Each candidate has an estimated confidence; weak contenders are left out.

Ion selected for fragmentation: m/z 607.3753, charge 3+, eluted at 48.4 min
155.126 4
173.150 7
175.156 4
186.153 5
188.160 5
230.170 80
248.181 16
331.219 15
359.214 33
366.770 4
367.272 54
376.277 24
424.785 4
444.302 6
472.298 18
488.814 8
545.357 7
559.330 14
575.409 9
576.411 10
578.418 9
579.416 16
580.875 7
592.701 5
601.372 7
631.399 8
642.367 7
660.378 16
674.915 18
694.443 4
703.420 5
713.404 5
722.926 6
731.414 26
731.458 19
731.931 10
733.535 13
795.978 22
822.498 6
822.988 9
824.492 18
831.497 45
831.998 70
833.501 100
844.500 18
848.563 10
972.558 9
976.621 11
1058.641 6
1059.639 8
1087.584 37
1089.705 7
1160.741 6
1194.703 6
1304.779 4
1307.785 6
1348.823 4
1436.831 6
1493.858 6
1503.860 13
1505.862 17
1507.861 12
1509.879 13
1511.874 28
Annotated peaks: [(376.277, "y1 +K[TMT6plex]"), (733.535, "y2 +K[TMT6plex]"), (367.272, "y2 2+"), (848.563, "y3 +D"), (424.785, "y3 2+"), (976.621, "y4 +Q"), (488.814, "y4 2+"), (1089.705, "y5 +L"), (545.357, "y5 2+"), (1160.741, "y6 +A"), (580.875, "y6 2+"), (631.399, "y7 2+ +T"), (1348.823, "y8 +S"), (674.915, "y8 2+"), (731.458, "y9 2+ +L"), (359.214, "b1 +[TMT6plex]-E"), (472.298, "b2 +L"), (559.330, "b3 +S"), (660.378, "b4 +T"), (731.414, "b5 +A"), (844.500, "b6 +L"), (972.558, "b7 +Q"), (1087.584, "b8 +D"), (722.926, "b9 2+ +K[TMT6plex]"), (642.367, "b4-H2O"), (713.404, "b5-H2O"), (331.219, "a1"), (444.302, "a2"), (703.420, "a5"), (601.372, "p-H2O 3+"), (230.170, "whole tag")]
Proposed peptide: [TMT6plex]-ELSTALQDK[TMT6plex]K[TMT6plex] 99%
Modified residues: a TMT 6/10/11-plex tag on the N-terminus, a TMT 6/10/11-plex tag on K9 and a TMT 6/10/11-plex tag on K10
Bonds covered: 9 of 9
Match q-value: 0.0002
Observed mass: 1819.104 Da
Order taken from the database: none

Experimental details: Origin (species): Cricetulus griseus. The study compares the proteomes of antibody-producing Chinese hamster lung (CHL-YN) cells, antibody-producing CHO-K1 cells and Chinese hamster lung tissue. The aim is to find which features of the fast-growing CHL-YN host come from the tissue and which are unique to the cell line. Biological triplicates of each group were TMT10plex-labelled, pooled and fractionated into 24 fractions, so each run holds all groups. Conditions of this sample: tmt channels: CHO-K1-IgG cells, CHL-YN-IgG cells, lung tissue (triplicates); fraction: 12. Digestion protease: trypsin. Recorded with HCD fragmentation (instrument: Orbitrap Fusion Lumos).